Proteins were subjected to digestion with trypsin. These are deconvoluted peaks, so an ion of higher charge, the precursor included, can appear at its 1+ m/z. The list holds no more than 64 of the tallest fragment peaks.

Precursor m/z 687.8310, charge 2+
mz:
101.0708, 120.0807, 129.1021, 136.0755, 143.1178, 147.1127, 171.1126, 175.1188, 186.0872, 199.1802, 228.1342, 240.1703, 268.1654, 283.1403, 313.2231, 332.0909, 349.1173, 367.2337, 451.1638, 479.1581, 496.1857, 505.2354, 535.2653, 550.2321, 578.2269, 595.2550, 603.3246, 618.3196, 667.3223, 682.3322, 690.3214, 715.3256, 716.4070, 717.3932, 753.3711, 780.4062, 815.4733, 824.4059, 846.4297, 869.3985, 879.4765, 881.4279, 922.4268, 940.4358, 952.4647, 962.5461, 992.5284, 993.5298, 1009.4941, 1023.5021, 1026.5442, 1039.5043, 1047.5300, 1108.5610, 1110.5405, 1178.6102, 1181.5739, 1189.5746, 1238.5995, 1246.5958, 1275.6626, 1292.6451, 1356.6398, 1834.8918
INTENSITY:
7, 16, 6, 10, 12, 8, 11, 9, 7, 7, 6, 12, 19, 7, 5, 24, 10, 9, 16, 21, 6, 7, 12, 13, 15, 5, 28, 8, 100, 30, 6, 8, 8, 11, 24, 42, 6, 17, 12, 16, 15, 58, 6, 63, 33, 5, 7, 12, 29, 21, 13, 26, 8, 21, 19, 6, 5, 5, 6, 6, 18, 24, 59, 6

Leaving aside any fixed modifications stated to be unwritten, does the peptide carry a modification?
Yes, it has dioxidation on M3 and oxidation on M9.

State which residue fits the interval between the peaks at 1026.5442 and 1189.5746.
The distance between the peaks is 163.0304, which fits the residue mass of methionine (M) with dioxidation, 163.0303.

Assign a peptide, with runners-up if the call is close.
* QGM(diox)FVIPFM(ox)TR (85%)

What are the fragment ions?
175.1188 (y1) | 667.3223 (y5) | 780.4062 (y6) | 879.4765 (y7) | 1026.5442 (y8) | 1189.5746 (y9) | 1246.5958 (y10) | 186.0872 (b2) | 349.1173 (b3) | 496.1857 (b4) | 595.2550 (b5) | 952.4647 (b8) | 603.3246 (y5-CH4SO) | 716.4070 (y6-CH4SO) | 815.4733 (y7-CH4SO) | 962.5461 (y8-CH4SO) | 332.0909 (b3-NH3) | 479.1581 (b4-NH3) | 578.2269 (b5-NH3) | 690.3214 (b6-H2O) | 101.0708 (a1) | 120.0807 (imm F)

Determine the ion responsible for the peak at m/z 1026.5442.
The signal at m/z 1026.5442 corresponds to y8, namely the last 8 residues (FVIPFMTR), charge 1+.

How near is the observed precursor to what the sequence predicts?
Calculated m/z 687.8309 implies an error of +0.2 ppm.